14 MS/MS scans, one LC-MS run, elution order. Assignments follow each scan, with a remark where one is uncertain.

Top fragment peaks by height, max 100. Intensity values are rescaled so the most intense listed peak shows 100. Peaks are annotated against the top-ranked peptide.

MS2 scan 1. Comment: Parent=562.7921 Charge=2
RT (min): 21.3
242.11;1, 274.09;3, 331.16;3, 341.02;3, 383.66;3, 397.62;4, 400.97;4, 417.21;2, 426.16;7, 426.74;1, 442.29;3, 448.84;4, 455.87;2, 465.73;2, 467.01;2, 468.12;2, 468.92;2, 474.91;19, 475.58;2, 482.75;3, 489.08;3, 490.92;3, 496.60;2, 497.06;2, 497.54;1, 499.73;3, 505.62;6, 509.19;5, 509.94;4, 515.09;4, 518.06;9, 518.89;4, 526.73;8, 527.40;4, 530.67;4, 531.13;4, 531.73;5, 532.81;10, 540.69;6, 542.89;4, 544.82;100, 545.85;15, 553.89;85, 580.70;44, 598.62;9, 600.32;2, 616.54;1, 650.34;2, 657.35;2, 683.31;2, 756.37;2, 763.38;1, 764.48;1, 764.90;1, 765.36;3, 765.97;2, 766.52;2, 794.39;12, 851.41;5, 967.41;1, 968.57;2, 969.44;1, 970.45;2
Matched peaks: 274.09 y(3); 331.16 y(4); 442.29 b(1); 468.12 y(5); 474.91 b(7)^2; 553.89 precursor-H2O^2; 600.32 b(3); 657.35 b(4); 794.39 b(5); 851.41 b(6)
Candidates, best first:
1) (+304.21)-HGTGHGPSA, 90%
Share of listed intensity explained: 30%
Observed mass: 1123.570 Da
Order taken from the database: G2-T3, S8-A9

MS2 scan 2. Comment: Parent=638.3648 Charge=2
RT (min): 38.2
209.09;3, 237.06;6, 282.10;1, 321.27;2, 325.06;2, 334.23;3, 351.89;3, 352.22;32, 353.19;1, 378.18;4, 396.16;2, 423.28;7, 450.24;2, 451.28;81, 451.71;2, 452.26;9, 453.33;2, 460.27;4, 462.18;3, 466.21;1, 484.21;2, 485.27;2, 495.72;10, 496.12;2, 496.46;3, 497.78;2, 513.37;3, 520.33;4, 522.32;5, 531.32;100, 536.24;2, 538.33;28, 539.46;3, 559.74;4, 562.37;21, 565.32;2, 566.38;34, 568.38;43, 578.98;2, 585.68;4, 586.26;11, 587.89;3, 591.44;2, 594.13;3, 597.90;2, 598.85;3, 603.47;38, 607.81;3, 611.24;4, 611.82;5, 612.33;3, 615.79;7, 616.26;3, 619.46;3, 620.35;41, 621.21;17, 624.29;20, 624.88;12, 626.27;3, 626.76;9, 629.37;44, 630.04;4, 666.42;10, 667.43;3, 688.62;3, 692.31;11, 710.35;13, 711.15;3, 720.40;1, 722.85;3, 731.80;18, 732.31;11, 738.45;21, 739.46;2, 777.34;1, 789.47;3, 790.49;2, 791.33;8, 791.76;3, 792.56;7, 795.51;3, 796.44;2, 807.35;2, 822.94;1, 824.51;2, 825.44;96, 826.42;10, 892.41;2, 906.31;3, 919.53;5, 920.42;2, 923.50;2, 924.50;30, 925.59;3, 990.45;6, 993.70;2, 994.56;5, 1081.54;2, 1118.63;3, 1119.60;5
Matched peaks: no assignments
Candidates, best first: unknown
Observed mass: 1274.715 Da

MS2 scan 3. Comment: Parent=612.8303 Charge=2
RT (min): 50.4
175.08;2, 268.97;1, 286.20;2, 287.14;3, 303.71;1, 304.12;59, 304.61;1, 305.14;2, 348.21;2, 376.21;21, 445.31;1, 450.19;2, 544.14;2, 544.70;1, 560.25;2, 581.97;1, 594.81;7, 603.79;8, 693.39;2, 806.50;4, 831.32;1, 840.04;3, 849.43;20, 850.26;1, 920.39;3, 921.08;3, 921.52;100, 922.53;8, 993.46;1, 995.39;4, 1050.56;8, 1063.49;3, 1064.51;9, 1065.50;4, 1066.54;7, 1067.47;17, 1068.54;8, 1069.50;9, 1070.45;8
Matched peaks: 287.14 y(2)-NH3; 304.12 y(2); 376.21 b(1); 445.31 a(2); 603.79 precursor-H2O^2; 693.39 b(4); 806.50 b(5); 849.43 y(7); 850.26 y(7)+i; 921.52 b(6); 922.53 b(6)+i; 1050.56 b(7)
Candidates, best first:
1) (+304.21)-APGYLDER, 95%
Share of listed intensity explained: 69%
Observed mass: 1223.646 Da
Order taken from the database: P2-Y4

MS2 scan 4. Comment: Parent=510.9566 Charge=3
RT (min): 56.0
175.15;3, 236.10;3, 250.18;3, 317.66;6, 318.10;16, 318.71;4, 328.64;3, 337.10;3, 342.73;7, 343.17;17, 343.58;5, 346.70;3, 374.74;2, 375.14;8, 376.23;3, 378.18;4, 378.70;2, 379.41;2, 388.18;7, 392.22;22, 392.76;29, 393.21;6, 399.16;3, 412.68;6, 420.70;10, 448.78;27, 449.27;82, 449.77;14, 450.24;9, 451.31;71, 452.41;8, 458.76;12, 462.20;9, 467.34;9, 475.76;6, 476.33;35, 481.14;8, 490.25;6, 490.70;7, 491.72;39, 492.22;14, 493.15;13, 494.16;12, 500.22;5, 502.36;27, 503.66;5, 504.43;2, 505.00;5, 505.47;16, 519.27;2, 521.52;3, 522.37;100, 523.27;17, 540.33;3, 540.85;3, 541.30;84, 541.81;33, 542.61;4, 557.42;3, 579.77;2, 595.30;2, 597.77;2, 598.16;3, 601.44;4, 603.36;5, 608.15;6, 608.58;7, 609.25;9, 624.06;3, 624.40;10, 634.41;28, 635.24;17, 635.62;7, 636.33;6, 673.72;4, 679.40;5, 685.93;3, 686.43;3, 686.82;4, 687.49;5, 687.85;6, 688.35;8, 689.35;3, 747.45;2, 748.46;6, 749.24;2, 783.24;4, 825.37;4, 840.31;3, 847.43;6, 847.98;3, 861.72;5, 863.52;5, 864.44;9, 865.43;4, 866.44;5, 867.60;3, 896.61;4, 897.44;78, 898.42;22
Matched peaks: no assignments
Candidates, best first: unknown
Observed mass: 1529.848 Da

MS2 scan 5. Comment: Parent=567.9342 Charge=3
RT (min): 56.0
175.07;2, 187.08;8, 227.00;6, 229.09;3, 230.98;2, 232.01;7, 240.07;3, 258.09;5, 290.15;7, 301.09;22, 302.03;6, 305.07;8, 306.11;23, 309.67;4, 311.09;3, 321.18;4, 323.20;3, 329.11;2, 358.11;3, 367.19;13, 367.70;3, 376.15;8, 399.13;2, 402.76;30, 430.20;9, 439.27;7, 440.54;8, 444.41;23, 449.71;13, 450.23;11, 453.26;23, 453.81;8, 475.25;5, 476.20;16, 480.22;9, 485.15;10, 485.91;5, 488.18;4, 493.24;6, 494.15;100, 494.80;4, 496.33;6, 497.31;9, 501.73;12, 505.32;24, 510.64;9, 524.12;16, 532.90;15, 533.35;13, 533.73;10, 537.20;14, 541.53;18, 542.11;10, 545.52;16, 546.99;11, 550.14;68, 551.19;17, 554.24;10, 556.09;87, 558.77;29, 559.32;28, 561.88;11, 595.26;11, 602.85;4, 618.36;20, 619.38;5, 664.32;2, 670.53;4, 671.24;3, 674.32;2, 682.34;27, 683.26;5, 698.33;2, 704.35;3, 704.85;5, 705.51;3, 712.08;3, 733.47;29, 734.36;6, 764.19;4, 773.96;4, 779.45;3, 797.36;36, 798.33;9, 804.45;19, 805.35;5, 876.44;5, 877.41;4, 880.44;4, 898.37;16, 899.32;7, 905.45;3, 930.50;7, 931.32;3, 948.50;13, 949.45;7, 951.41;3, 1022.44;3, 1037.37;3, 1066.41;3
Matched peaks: no assignments
Candidates, best first: no confident match
Observed mass: 1700.781 Da

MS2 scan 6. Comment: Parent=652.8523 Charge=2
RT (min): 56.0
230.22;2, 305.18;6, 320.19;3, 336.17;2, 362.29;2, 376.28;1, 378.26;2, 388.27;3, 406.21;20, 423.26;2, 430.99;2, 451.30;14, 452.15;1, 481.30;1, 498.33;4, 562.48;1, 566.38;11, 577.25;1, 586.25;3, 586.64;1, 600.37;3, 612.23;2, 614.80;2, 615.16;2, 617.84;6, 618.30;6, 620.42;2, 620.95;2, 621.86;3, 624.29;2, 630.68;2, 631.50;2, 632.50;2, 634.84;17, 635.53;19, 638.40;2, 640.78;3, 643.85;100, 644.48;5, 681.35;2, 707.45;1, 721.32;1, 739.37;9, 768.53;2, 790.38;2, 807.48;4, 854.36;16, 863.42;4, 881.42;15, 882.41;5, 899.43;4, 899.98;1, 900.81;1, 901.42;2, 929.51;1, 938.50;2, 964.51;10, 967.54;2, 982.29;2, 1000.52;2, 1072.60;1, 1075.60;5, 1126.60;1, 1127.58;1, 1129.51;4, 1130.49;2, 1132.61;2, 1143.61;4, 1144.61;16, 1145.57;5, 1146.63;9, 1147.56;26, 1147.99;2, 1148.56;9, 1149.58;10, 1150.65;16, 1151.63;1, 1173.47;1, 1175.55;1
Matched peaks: no assignments
Candidates, best first: unassigned
Observed mass: 1303.690 Da

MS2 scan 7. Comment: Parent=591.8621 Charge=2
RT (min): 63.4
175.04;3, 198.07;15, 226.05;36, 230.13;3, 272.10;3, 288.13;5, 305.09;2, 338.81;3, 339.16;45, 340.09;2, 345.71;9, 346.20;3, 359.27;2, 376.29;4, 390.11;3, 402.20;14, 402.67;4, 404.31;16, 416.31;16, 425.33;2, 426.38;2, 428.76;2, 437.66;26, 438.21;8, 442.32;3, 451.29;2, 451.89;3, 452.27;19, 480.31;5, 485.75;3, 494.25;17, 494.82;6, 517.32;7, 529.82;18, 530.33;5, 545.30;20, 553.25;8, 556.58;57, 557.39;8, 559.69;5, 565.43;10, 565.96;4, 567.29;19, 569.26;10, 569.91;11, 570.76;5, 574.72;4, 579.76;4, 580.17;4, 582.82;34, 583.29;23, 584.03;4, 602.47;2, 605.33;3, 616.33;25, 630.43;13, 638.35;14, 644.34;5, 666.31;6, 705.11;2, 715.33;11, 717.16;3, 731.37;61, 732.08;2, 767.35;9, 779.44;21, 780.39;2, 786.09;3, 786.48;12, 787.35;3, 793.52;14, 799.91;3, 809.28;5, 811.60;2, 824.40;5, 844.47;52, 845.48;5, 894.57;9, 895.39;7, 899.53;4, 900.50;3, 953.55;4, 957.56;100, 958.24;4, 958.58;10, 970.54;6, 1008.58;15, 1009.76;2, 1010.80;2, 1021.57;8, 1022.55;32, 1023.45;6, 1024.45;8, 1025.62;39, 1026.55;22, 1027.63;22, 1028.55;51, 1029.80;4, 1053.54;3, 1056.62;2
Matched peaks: 175.04 y(1); 272.10 y(2)-NH3; 376.29 a(1); 390.11 y(3); 404.31 b(1); 517.32 b(2); 553.25 y(4); 582.82 precursor-H2O^2; 602.47 a(3); 630.43 b(3); 666.31 y(5); 779.44 y(6); 780.39 y(6)+i; 793.52 b(4); 894.57 b(5); 1008.58 b(6); 1009.76 b(6)+i
Candidates, best first:
1) (+304.21)-VLLYTNR, 80%
2) something unlisted, 20%
Observed mass: 1181.710 Da

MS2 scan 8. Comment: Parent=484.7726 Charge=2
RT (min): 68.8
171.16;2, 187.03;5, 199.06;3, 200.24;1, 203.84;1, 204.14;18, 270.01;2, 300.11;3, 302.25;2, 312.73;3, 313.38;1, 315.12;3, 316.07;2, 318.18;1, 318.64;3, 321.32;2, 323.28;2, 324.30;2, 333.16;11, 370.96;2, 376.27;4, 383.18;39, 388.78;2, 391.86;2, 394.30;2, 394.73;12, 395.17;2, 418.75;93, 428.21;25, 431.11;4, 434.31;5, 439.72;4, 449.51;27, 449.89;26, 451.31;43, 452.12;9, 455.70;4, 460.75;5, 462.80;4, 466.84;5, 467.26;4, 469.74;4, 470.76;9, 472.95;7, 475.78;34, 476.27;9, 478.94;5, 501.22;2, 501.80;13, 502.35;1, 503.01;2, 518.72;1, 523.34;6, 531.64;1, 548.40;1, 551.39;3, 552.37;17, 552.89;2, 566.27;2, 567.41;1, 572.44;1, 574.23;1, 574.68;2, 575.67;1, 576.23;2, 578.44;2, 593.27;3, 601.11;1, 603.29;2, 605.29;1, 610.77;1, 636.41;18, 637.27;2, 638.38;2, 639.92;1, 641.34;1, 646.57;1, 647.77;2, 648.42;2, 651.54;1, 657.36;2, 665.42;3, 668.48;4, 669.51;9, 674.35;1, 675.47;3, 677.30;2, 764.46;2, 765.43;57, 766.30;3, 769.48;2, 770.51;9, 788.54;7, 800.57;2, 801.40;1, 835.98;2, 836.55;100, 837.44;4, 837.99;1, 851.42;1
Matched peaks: no assignments
Candidates, best first: unidentified
Observed mass: 967.531 Da

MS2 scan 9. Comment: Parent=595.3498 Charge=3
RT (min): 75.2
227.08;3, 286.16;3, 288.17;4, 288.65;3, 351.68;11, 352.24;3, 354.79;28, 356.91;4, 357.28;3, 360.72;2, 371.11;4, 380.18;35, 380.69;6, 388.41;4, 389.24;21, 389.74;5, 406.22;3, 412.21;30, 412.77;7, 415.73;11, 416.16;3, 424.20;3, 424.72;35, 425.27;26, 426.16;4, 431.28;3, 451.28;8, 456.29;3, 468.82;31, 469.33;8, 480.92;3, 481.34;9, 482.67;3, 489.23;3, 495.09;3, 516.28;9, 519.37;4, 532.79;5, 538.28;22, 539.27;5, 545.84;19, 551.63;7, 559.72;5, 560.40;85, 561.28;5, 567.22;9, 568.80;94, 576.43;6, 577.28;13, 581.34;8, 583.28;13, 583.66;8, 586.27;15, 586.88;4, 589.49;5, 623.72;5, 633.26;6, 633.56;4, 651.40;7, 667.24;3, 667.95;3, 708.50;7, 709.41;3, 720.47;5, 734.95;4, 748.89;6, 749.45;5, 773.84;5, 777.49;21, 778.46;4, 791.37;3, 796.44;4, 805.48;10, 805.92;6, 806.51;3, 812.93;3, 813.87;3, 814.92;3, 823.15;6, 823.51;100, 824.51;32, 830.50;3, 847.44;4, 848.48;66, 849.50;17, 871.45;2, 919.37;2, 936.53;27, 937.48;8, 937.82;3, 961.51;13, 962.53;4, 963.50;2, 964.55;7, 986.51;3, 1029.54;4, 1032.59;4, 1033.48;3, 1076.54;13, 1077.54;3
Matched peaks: no assignments
Candidates, best first: unidentified
Observed mass: 1783.028 Da

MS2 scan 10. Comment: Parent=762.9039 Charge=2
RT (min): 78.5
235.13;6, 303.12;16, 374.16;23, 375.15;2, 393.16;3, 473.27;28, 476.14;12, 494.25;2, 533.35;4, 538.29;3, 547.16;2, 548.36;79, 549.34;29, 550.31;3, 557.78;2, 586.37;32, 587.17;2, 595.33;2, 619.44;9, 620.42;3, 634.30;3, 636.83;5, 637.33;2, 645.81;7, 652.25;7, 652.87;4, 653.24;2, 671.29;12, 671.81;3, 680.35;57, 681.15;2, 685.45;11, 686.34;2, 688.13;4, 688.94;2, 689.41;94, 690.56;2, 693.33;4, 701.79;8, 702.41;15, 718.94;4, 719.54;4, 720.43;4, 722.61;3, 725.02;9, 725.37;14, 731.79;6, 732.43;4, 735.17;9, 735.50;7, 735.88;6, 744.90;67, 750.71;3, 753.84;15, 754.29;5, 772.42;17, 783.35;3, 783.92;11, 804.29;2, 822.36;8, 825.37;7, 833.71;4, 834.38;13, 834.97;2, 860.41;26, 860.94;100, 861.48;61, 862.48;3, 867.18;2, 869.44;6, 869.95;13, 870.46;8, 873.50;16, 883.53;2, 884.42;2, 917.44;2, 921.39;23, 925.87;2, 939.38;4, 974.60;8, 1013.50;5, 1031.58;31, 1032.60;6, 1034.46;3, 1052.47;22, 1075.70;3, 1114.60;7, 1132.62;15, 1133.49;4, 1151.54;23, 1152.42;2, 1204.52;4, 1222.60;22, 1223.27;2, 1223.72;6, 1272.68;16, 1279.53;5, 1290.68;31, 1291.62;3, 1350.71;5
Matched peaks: no assignments
Candidates, best first: not identified
Observed mass: 1523.793 Da

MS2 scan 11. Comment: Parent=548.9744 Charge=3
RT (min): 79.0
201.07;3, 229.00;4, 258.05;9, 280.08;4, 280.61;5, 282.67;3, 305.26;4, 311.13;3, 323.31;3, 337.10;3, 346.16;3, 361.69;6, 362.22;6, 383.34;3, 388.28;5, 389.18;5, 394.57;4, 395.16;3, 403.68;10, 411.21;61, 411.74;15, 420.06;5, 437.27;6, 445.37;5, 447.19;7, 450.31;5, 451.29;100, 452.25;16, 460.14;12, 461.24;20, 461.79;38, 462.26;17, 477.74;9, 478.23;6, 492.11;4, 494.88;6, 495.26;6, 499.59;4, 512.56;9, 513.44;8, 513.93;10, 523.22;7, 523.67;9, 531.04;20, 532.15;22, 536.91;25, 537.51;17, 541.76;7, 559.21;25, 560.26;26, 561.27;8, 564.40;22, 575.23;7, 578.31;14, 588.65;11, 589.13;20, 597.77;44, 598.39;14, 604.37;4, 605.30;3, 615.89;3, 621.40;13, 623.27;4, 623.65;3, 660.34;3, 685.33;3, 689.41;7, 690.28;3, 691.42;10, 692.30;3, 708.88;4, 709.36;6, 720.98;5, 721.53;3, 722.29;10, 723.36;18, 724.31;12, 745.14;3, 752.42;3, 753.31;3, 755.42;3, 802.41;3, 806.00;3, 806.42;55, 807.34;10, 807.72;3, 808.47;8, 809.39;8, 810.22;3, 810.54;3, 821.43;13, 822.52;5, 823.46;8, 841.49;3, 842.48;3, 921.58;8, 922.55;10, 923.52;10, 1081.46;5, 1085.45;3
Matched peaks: no assignments
Candidates, best first: unidentified
Observed mass: 1643.901 Da

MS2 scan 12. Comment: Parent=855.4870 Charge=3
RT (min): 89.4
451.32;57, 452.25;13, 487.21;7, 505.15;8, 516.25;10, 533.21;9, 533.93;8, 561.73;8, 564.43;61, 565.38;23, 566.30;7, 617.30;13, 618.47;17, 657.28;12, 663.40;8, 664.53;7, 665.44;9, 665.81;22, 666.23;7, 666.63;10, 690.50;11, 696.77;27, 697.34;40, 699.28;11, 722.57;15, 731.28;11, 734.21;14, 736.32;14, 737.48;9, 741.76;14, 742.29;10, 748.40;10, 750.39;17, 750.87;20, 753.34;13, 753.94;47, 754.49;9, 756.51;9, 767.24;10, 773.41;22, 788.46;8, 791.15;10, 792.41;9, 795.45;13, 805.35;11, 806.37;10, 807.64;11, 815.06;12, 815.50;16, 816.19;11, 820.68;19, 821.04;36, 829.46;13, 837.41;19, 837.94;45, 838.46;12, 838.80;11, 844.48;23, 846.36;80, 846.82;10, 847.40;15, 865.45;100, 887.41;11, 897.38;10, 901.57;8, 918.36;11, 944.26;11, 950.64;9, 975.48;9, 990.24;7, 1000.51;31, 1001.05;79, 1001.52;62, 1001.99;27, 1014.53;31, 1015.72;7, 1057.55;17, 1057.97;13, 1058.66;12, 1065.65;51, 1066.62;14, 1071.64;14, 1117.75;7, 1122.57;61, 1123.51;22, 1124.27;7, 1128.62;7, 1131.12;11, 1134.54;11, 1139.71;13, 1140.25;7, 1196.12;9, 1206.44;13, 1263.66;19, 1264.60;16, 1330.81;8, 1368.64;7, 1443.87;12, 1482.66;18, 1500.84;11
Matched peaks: no assignments
Candidates, best first: unassigned
Observed mass: 2563.439 Da

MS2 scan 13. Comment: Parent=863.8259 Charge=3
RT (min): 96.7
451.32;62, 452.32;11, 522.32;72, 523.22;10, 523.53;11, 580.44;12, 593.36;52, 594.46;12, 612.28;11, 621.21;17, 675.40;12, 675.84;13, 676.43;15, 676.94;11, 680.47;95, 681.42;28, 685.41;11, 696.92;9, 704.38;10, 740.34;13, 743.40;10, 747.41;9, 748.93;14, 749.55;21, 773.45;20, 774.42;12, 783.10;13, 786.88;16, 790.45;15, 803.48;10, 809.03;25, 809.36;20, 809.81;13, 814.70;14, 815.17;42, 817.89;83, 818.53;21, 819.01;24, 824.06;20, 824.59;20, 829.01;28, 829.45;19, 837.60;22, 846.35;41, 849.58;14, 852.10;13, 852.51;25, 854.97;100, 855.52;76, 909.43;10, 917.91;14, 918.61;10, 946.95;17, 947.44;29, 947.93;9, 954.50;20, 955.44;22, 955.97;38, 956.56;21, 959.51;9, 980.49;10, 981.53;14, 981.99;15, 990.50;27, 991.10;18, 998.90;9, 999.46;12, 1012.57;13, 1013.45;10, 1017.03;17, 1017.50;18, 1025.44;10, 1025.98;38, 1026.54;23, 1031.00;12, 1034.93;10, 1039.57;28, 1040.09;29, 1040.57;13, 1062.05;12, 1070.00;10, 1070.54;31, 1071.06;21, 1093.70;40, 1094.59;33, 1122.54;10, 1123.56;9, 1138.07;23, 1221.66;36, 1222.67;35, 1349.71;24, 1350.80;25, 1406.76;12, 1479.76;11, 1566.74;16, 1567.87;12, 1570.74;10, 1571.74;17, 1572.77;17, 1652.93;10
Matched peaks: no assignments
Candidates, best first: none found
Observed mass: 2588.456 Da

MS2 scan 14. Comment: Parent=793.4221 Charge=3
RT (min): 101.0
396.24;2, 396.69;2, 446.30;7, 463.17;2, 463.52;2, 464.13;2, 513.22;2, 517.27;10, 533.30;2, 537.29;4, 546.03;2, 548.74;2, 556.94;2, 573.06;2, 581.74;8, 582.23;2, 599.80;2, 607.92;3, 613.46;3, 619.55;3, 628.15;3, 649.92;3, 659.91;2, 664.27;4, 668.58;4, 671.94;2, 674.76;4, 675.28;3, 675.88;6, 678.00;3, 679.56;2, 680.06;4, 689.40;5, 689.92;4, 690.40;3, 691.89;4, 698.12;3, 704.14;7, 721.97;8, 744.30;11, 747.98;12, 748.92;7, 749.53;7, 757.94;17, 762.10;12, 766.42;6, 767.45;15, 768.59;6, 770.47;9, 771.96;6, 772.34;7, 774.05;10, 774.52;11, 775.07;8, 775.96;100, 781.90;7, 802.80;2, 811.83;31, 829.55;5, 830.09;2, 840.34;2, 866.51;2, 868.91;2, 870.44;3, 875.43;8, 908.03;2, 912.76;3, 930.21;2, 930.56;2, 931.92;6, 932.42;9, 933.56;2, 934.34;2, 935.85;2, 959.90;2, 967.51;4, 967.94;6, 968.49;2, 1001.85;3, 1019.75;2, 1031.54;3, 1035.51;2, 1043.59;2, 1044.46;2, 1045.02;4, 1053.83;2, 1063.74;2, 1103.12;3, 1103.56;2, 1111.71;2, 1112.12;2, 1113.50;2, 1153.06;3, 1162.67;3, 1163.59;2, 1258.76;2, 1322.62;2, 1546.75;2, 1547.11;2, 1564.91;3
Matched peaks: no assignments
Candidates, best first: none found
Observed mass: 2377.244 Da

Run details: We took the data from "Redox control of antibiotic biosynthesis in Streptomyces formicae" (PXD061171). The sample is from Streptomyces formicae. The sample: material: whole-cell biomass; medium: SFM agar; time: 5 days growth. Proteolysis: trypsin. Which instrument and fragmentation? Orbitrap Eclipse and CID. Low-resolution MS/MS; allow 0.5 m/z on fragment masses.